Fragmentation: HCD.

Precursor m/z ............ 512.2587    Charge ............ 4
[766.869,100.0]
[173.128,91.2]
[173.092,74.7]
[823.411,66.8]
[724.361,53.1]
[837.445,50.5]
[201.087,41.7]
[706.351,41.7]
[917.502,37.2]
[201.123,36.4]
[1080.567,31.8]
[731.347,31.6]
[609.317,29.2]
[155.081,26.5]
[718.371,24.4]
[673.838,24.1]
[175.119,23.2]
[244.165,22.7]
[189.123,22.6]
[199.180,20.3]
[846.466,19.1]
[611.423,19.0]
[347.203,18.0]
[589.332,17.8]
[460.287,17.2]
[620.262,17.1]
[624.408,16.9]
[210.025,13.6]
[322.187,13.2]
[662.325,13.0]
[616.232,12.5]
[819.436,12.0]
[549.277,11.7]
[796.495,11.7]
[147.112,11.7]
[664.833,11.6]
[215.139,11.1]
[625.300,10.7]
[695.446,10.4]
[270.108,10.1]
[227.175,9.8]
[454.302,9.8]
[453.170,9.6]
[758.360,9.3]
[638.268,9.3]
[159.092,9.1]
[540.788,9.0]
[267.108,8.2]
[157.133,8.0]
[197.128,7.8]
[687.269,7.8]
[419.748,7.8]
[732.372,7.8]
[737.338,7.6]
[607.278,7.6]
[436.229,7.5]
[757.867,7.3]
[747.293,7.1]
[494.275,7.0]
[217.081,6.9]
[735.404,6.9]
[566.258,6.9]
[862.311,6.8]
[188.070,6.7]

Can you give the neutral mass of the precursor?
It is 2045.006 Da, since (m/z − 1.00728) × 4 gives that value.

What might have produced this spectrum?
AESLIADEHYAKEEIATR
Estimated confidence: almost certain

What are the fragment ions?
ion	m/z
y13(2+)	766.869
internal SL-CO	173.128
a2	173.092
y14(2+)	823.411
b2	201.087
y8	917.502
internal SL	201.123
y9	1080.567
y12(2+)	731.347
y10(2+)	609.317
y6	718.371
y11(2+)	673.838
y1	175.119
internal LI-CO	199.180
y7	846.466
y3	347.203
y5	589.332
y4	460.287
y14(3+)	549.277
b12(2+)	664.833
b3-H2O	270.108
internal LI	227.175
internal ADEH	453.170
y13-NH3(2+)	758.360
y9(2+)	540.788
internal EH	267.108
y13-H2O(2+)	757.867
internal ES	217.081